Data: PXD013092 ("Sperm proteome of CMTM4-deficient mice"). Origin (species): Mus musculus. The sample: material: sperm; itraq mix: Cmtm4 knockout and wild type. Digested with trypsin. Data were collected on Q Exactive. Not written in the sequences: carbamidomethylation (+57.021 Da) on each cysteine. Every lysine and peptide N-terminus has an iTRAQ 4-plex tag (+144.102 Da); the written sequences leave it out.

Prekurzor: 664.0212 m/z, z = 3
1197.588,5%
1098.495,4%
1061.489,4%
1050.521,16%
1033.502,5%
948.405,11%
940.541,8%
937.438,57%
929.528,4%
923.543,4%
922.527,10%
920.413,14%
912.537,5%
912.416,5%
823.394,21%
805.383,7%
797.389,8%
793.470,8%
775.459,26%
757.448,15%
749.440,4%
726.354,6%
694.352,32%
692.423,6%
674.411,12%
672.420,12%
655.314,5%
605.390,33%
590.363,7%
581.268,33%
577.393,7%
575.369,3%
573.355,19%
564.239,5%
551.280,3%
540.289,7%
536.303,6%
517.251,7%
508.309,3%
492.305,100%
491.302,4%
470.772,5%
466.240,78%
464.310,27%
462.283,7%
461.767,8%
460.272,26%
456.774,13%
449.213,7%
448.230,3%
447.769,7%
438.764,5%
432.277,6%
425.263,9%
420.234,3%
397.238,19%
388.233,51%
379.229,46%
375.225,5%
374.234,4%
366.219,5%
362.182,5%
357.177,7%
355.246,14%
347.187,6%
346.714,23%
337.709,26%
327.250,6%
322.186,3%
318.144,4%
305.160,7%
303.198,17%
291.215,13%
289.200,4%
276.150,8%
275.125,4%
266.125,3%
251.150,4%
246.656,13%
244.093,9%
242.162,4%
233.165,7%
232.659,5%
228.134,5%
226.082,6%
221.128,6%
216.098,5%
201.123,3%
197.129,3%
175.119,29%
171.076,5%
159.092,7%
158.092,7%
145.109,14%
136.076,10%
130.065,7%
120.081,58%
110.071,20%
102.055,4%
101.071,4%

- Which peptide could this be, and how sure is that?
  1. PLHISTFINELDSGFR 99%

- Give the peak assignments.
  {"Imm-E": 102.055, "Imm-H": 110.071, "Imm-F": 120.081, "whole tag": 145.109, "y1-NH3": 158.092, "y1": 175.119, "int. IS": 201.123, "int. NE-CO": 216.098, "int. NE-H2O": 226.082, "int. IN": 228.134, "b1": 242.162, "int. NE": 244.093, "b3++": 246.656, "int. LH": 251.150, "b4++": 303.198, "y2-NH3": 305.160, "y2": 322.186, "a2": 327.250, "b5-H2O++": 337.709, "b5++": 346.714, "b2": 355.246, "int. INE": 357.177, "y3-NH3": 362.182, "b6-H2O++": 388.233, "b6++": 397.238, "y4-H2O": 448.230, "y4-NH3": 449.213, "b7-H2O++": 461.767, "a3": 464.310, "y4": 466.240, "b7++": 470.772, "b3": 492.305, "y9-NH3++": 517.251, "y5-NH3": 564.239, "a4": 577.393, "y5": 581.268, "b4": 605.390, "b5-H2O": 674.411, "b5": 692.423, "y6": 694.352, "b6-H2O": 775.459, "b6": 793.470, "y7-H2O": 805.383, "y7": 823.394, "a7": 912.537, "y8-NH3": 920.413, "b7-H2O": 922.527, "y8": 937.438, "b7": 940.541, "y9-NH3": 1033.502, "y9": 1050.521, "y10": 1197.588}

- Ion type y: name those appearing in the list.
  y1, y2, y4, y5, y6, y7, y8, y9 and y10.

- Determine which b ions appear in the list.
  b1, b2, b3, b4, b5, b6 and b7.

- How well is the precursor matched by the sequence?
  Theoretical m/z = 664.0220, thus error = -1.2 ppm.